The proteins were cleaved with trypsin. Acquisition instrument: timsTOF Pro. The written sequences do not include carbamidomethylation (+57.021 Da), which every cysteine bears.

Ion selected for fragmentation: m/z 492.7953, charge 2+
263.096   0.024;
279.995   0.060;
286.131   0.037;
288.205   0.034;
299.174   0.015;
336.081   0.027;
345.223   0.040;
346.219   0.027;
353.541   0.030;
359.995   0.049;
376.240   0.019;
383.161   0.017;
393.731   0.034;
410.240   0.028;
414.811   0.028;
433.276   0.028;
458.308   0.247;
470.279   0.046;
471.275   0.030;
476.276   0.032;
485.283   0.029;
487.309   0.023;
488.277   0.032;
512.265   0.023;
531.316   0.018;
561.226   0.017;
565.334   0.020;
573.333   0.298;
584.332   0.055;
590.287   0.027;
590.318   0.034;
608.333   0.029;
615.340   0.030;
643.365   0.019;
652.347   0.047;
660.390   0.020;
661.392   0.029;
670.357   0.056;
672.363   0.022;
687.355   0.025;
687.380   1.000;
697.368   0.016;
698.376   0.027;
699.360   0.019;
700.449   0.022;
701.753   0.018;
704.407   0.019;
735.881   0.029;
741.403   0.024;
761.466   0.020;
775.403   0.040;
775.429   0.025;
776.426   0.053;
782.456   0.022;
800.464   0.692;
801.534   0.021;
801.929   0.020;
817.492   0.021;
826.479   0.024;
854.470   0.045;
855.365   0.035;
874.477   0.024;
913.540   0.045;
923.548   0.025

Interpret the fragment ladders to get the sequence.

Converting the precursor at m/z 492.7953 (2+) to neutral mass gives 983.576 Da.

We read the y series from the C-terminus, starting from water plus a proton (19.018):
y2 288.205: +269.187 = possibly L/I + R
y3 345.223: +57.018 = G
y4 458.308: +113.085 = L/I
y5 573.333: +115.025 = D
y6 687.380: +114.047 = N
y7 800.464: +113.084 = L/I
y8 913.540: +113.076 = L/I
From the last y ion up to MH+: 71.04 = A

Putting the steps together: ALLNDLG{269.187}. This is not a full sequence. Leu and Ile weigh the same, so both are written L.

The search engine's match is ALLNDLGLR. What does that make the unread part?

The gap of 269.187 is LR, calculated 269.185.
Peptide mass: 983.576 Da (calculated).

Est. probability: 99%
Labelled peaks:
y2: 288.205
y3: 345.223
y4: 458.308
y5: 573.333
y6-NH3: 670.357
y6: 687.380
y7-H2O: 782.456
y7: 800.464
y8: 913.540